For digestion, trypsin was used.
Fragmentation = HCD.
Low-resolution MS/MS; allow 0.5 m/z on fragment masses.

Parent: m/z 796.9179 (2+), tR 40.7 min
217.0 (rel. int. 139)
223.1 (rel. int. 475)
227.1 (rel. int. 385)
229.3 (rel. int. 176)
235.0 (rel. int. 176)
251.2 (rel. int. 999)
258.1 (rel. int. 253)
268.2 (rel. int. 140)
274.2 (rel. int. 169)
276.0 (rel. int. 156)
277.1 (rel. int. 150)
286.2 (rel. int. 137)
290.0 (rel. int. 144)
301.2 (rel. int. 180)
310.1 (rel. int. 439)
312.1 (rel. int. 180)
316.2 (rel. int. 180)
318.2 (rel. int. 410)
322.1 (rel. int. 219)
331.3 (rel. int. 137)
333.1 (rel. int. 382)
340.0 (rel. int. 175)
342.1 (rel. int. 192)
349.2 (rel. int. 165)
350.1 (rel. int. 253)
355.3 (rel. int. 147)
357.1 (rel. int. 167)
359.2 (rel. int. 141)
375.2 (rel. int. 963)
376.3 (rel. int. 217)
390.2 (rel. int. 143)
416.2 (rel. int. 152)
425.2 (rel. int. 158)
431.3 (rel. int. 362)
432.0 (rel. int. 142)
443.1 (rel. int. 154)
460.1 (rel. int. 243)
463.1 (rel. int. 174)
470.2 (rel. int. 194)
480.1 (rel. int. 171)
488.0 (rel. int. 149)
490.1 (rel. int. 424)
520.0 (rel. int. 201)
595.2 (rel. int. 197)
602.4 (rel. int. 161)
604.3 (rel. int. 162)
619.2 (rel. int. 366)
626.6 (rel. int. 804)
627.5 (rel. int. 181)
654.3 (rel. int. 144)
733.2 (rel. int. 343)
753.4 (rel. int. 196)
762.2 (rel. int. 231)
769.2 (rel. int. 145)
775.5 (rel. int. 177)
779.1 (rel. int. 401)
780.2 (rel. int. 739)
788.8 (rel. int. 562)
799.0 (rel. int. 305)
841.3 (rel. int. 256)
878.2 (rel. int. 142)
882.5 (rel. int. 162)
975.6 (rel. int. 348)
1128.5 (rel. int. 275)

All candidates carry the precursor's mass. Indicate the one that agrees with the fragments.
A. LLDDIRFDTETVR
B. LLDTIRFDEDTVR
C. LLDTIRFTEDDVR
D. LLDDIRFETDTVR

The answer is LLDTIRFDEDTVR, option B. How many b and y ions does each candidate match? 5 for A, 10 for B, 7 for C and 6 for D.

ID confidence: 98%
Ions assigned: y2 = 274.2 | y3 = 375.2 | y4 = 490.1 | y5 = 619.2 | y10++ = 626.6 | b2 = 227.1 | b3 = 342.1 | b4 = 443.1 | b4-H2O = 425.2 | b7-H2O = 841.3 | precursor-NH3++ = 788.8 | y3 isotope = 376.3